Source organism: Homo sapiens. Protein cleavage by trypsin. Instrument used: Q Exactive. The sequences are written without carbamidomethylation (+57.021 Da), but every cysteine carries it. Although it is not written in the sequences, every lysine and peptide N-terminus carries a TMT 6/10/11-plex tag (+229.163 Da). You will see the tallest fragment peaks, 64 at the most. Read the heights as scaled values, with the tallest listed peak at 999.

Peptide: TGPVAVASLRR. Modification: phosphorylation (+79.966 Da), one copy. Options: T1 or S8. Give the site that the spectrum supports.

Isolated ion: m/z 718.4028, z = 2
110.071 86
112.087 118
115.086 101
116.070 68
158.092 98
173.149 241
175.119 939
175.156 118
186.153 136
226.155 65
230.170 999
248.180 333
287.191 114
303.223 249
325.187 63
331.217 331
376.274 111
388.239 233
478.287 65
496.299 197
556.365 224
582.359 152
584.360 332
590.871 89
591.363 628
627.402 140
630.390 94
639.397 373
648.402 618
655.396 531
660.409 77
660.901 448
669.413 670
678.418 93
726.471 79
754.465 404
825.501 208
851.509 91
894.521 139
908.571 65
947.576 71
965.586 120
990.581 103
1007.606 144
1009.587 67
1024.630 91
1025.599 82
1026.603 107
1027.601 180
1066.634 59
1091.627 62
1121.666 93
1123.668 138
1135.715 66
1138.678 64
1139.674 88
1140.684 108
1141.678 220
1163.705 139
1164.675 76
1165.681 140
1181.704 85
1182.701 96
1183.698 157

TGPVAVAS[Phospho]LRR, modified at S8. For b2+ at 388.239, b5+ at 655.396 and b7+ at 825.501, S8 gives a match and placement on T1 gives none.

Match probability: 0.99
Interpreted peaks:
175.119	y1+
331.217	b1+
388.239	b2+
584.360	b4+
655.396	b5+
754.465	b6+
825.501	b7+
158.092	y1-NH3+
894.521	b8-H3PO4+
1007.606	b9-H3PO4+
1163.705	b10-H3PO4+
582.359	b10-H3PO4++
303.223	a1+
556.365	a4+
627.402	a5+
726.471	a6+
669.413	precursor-H3PO4++
325.187	int GPVA
112.087	imm. R-NH3
230.170	whole tag